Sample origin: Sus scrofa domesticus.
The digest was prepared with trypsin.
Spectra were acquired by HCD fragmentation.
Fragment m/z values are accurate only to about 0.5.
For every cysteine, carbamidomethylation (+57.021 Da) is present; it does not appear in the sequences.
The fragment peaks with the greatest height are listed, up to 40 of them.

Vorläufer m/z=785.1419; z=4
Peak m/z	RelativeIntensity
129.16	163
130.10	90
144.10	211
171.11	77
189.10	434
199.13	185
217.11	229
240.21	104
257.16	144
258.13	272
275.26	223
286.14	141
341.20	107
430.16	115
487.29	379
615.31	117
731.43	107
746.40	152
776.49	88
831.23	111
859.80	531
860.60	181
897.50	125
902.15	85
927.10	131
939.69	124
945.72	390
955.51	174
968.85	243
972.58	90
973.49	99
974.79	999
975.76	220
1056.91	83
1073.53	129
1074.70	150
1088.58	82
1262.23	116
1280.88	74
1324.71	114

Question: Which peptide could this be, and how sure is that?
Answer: DTSGSISNTDRQKNLCTWTILMKPDQK (confidence 99%)

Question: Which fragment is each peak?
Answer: 129.16 [y1-H2O] | 189.10 [a2] | 199.13 [b2-H2O] | 217.11 [b2] | 257.16 [y2-H2O] | 258.13 [y2-NH3] | 275.26 [y2] | 286.14 [b3-H2O] | 430.16 [b5-H2O or y7++] | 487.29 [y4] | 615.31 [y5] | 746.40 [y6] | 859.80 [y21+++ or y7] | 897.50 [y22+++] | 945.72 [y24+++] | 955.51 [y8-NH3 or b25+++] | 972.58 [y8] | 974.79 [y25+++] | 1073.53 [y9] | 1074.70 [b19-H2O++] | 1262.23 [b22++]

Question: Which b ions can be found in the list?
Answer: b2 and b22.